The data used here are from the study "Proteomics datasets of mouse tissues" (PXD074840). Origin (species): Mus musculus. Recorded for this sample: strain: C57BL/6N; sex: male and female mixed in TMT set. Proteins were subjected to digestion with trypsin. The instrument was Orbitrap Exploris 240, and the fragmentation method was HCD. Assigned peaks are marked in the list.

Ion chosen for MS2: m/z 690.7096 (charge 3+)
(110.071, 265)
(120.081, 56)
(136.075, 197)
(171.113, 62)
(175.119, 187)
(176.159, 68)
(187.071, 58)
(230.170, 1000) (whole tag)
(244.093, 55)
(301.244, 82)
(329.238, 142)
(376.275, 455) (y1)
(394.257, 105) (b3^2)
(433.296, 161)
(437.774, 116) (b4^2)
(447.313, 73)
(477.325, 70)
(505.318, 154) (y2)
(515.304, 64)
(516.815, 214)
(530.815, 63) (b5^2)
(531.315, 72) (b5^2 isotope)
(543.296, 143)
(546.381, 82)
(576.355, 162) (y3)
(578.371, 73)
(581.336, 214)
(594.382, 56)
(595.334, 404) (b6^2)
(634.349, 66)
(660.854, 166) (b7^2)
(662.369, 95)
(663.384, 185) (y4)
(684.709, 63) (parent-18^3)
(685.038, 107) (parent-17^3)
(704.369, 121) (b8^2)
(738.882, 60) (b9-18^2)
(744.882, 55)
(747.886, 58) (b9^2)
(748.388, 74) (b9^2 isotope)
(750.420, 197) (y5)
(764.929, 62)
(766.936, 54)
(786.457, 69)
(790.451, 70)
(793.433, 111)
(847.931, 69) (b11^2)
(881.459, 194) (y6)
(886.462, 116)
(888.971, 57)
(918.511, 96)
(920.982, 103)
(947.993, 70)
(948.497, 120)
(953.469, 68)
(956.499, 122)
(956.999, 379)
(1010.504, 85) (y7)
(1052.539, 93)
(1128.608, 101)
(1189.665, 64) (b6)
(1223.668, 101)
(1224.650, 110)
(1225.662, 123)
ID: (+229.16)-AK(+229.16)ESWEMSSAEK(+229.16)
Assignment confidence: confident
Modifications: a TMT 6/10/11-plex tag on the N-terminus, a TMT 6/10/11-plex tag on K2 and a TMT 6/10/11-plex tag on K12 | Calculated monoisotopic mass: 2069.1072 Da | Intensity explained: 47% | Bonds covered: 9 of 11 | From protein: Peptidyl-prolyl cis-trans isomerase FKBP4 (Fkbp4, P30416) | Residues: 255-266 | Order not shown by the fragments: A1-E3